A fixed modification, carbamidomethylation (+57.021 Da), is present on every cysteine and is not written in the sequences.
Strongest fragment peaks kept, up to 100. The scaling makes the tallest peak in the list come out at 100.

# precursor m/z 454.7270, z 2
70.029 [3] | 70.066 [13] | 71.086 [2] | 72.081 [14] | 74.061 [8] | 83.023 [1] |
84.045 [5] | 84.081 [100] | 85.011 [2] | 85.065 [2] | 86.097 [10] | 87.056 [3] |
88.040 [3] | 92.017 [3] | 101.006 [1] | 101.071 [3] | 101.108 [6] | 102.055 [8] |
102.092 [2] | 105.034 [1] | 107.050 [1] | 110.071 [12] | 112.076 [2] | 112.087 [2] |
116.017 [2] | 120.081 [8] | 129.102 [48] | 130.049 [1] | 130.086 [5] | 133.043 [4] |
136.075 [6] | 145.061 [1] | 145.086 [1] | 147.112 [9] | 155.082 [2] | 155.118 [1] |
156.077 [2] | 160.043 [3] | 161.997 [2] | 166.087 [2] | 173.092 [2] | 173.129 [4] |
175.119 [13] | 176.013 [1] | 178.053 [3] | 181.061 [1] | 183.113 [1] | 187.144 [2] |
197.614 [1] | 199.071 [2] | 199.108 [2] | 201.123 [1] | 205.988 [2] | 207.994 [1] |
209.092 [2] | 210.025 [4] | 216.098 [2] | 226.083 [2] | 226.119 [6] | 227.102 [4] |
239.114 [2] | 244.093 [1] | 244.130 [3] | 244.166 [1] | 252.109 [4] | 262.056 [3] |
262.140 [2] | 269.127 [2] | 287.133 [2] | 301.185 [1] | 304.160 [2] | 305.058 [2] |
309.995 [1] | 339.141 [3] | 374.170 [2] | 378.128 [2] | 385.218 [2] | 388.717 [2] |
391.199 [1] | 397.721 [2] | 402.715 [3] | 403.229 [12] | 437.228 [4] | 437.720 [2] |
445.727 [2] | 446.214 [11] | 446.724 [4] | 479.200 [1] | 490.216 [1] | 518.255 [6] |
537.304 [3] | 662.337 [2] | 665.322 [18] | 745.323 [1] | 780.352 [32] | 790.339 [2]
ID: KDFDVER
P(correct): 0.99
Molecular formula: C39H61N11O14
Calculated monoisotopic mass: 907.4399 Da
Precursor error: -0.5 ppm
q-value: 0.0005
Measured neutral mass: 907.439 Da
Residues whose order the peaks leave open: none
Peaks accounted for:
immonium V 72.08
immonium E-H2O 84.05
immonium K-NH3 84.08
immonium D 88.04
a1 101.11
immonium E 102.06
immonium R-NH3 112.09
immonium F 120.08
y1 175.12
b2-H2O 226.12
b2-NH3 227.10
b2 244.13
y2-NH3 287.13
y2 304.16
b3-NH3 374.17
int(DFD) 378.13
y3-H2O 385.22
b3 391.20
y3 403.23
prec-H2O++ 445.73
prec-NH3++ 446.21
y4 518.26
y5 665.32
y6 780.35

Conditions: The sample analysed here came from Nicotiana benthamiana. Experimental condition: material: leaves; extract: immunoprecipitation. The digesting enzyme was trypsin. MS used: Q Exactive.